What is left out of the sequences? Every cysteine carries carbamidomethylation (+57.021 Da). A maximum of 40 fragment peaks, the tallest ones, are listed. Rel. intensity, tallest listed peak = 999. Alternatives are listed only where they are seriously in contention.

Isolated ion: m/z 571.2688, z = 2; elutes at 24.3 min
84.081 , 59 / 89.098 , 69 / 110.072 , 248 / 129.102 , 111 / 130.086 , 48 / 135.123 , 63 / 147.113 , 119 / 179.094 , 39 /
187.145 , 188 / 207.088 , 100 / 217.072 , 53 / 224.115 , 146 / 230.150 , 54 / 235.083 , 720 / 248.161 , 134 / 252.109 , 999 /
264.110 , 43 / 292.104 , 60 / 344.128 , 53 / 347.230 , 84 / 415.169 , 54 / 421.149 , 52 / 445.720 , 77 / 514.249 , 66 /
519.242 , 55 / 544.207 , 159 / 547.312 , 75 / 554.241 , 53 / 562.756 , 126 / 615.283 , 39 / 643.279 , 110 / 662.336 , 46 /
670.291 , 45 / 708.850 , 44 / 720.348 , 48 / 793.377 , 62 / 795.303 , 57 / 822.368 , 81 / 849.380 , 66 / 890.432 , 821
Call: NHPMDAEVTK 99%
Mods: none
Calculated monoisotopic mass: 1140.5234 Da
Precursor error: -0.3 ppm
Share of listed intensity explained: 79%
From protein: AP-2 complex subunit alpha-1 (AP2A1, O95782)
Taxon: Homo sapiens
Precursor neutral mass: 1140.523 Da
Order not shown by the fragments: A6-E7
Labelled peaks: 147.113 (y1); 248.161 (y2); 347.230 (y3); 547.312 (y5); 662.336 (y6); 793.377 (y7); 890.432 (y8); 445.720 (y8++); 514.249 (y9++); 252.109 (b2); 129.102 (y1-H2O); 130.086 (y1-NH3); 230.150 (y2-H2O); 235.083 (b2-NH3); 224.115 (a2); 562.756 (parent-NH3++); 344.128 (int(PMD)); 415.169 (int(PMDA)); 544.207 (int(PMDAE)); 643.279 (int(PMDAEV)); 84.081 (K-NH3 immonium); 110.072 (H immonium)

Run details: Sample species: Homo sapiens. Steady-state SILAC comparison of autophagy-deficient (Atg5 knockout) and wild-type primary human fibroblasts. Heavy-labeled wild-type cells with vector were mixed 1:1 with unlabeled Atg5-/- cells from quiescent cultures, then fractionated and analyzed by LC-MS/MS. Recorded for this sample: run type: fraction series; material: primary fibroblasts, quiescent; genotype: mixed 1:1: Atg5 knockout and wild type with vector; method: SILAC 13C6 Arg/Lys heavy (wild type) vs light (Atg5-/-), high-pH fractionation, Q Exactive; silac mix: heavy wild type plus vector, light Atg5-/-; fraction: fraction 2. Fragmentation technique: HCD.